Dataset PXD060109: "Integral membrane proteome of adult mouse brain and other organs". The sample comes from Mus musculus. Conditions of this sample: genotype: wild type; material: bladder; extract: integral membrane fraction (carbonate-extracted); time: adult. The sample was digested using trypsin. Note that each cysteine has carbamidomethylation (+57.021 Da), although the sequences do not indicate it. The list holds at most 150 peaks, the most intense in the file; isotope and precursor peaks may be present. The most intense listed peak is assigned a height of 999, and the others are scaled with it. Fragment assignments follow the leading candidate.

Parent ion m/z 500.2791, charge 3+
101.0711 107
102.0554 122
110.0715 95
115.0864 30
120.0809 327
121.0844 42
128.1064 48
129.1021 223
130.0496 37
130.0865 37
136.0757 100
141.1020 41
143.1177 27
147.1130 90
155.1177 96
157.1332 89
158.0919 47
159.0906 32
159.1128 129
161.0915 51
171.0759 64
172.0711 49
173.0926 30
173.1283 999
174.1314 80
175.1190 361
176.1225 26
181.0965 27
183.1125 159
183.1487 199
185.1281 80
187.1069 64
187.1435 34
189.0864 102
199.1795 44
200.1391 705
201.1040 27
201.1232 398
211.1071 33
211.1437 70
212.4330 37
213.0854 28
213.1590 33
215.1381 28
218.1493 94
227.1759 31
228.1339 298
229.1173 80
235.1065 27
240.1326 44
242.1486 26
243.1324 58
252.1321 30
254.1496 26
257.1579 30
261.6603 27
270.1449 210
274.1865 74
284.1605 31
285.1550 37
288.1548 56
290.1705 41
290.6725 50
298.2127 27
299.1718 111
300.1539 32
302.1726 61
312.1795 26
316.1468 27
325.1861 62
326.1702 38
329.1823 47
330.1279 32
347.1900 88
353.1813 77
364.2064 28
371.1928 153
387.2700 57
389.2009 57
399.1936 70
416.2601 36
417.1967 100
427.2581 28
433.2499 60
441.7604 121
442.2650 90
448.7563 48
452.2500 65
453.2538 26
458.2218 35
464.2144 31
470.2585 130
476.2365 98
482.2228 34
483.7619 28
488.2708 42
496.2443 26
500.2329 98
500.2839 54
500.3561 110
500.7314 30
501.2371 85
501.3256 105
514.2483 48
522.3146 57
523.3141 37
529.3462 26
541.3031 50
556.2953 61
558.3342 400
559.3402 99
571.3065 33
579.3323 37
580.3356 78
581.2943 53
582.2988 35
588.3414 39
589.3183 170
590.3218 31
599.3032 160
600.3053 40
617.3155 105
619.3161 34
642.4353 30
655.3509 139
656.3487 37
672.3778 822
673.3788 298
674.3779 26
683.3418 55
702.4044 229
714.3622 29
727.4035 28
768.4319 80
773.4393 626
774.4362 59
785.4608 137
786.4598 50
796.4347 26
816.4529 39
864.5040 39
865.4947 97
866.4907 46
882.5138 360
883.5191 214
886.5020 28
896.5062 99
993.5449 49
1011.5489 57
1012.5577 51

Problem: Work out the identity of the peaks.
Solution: 102.0554: immonium E, 158.0919: y1-NH3, 159.1128: SV-CO internal, 161.0915: TS-CO internal, 171.0759: TS-H2O internal, 172.0711: NG internal, 173.1283: a2, 174.1314: a2 isotope, 175.1190: y1, 176.1225: y1 isotope, 183.1125: b2-H2O, 183.1487: PL-CO internal, 187.1069: SV internal, 189.0864: TS internal, 200.1391: LN-CO internal, 201.1232: b2, 211.1071: VE-H2O internal, 211.1437: PL internal, 213.1590: LV internal, 228.1339: LN internal, 229.1173: VE internal, 257.1579: y2-NH3, 270.1449: VTS-H2O internal, 274.1865: y2, 284.1605: b3-H2O, 285.1550: LNG internal, 288.1548: VTS internal, 302.1726: b3, 316.1468: SVE internal, 325.1861: PLN internal, 326.1702: VEP internal, 371.1928: b4-H2O, 387.2700: y3, 389.2009: b4, 417.1967: TSVE internal, 433.2499: y8-NH3++, 441.7604: y8++, 442.2650: y8++ isotope, 470.2585: b5-H2O, 488.2708: b5, 541.3031: y5-NH3, 558.3342: y5, 559.3402: y5 isotope, 589.3183: a6, 590.3218: a6 isotope, 599.3032: b6-H2O, 600.3053: b6-H2O isotope, 617.3155: b6, 655.3509: y6-NH3, 656.3487: y6-NH3 isotope, 672.3778: y6, 673.3788: y6 isotope, 674.3779: y6 2nd isotope, 714.3622: b7, 768.4319: y7-NH3, 785.4608: y7, 786.4598: y7 isotope, 865.4947: y8-NH3, 866.4907: y8-NH3 isotope, 882.5138: y8, 883.5191: y8 isotope, 993.5449: y9-H2O, 1011.5489: y9, 1012.5577: y9 isotope

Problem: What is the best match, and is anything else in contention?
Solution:
#1 TVTSVEPLNGNLVR: 99%

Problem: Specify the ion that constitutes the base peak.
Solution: That's a2 at m/z 173.1283, in other words the first 2 residues (TV), charge 1+, minus CO.